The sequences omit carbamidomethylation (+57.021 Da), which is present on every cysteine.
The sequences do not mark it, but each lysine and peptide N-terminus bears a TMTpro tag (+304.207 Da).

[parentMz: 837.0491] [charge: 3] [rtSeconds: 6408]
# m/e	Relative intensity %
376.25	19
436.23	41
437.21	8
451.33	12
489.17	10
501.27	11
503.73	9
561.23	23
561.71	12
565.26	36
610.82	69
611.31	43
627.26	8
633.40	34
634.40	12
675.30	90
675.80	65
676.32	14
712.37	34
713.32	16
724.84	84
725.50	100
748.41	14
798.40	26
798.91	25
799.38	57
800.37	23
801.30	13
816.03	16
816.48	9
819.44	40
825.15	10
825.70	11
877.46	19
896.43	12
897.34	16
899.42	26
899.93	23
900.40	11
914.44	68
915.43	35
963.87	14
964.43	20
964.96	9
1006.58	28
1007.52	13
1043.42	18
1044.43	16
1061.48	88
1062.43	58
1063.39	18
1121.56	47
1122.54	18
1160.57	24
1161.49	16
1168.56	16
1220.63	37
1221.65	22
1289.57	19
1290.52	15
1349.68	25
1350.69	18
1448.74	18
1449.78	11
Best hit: ATGVDEEDVEVFDSFENM[Oxidation]R - confident, 99%
Modified residues: oxidation on M18
Chemical formula: C100[13C]7H162N24[15N]2O41S
Calculated mass: 2508.1287 Da
Bond coverage: 14 of 18
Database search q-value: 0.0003
Source protein: FAST kinase domain-containing protein 5, mitochondrial (FASTKD5, Q7L8L6)
Position in protein: 98-116
Species: Homo sapiens
Stretches of unproven order: T2-V4, N17-R19
Matched peaks: 376.25 = b1; 436.23 = y3; 437.21 = y3 isotope; 565.26 = y4; 610.82 = b9(2+); 633.40 = b4; 634.40 = b4 isotope; 675.30 = b10(2+); 712.37 = y5; 713.32 = y5 isotope; 724.84 = b11(2+); 748.41 = b5; 798.40 = b12(2+); 799.38 = y6; 800.37 = y6 isotope; 877.46 = b6; 896.43 = y7-H2O; 897.34 = y7-NH3; 899.42 = b14(2+); 914.44 = y7; 915.43 = y7 isotope; 1006.58 = b7; 1007.52 = b7 isotope; 1043.42 = y8-H2O; 1061.48 = y8; 1062.43 = y8 isotope; 1121.56 = b8; 1122.54 = b8 isotope; 1160.57 = y9; 1161.49 = y9 isotope; 1220.63 = b9; 1221.65 = b9 isotope; 1289.57 = y10; 1290.52 = y10 isotope; 1349.68 = b10; 1350.69 = b10 isotope; 1448.74 = b11; 1449.78 = b11 isotope

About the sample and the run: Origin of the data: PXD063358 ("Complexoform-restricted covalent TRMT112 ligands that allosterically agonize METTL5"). Sample species: Homo sapiens. Ramos cells treated with competitors (50 µM, 3 h) then alkyne probes (10 µM, 1 h); lysate click-conjugated to biotin-azide, streptavidin-enriched, on-bead trypsin digest, TMT labelled, fractionated; C18 nanoLC, Orbitrap MS3-based TMT quantification. Conditions of this sample: strain: Ramos; material: cells; extract: streptavidin enrichment of probe-labelled proteins (protein-directed ABPP); method: TMT multiplex, MS3, Orbitrap; multiplexed conditions: DMSO or competitors FWG-1A, FWG-1B, FWG-2A, FWG-2B (50 µM, 3 h) followed by alkyne probes FWG-3A, FWG-3B, FWG-4A, FWG-4B (10 µM, 1 h); fraction: 03. Proteins were digested with trypsin. The fragmentation method was CID. Fragments were measured at unit resolution, so match them within 0.5 m/z.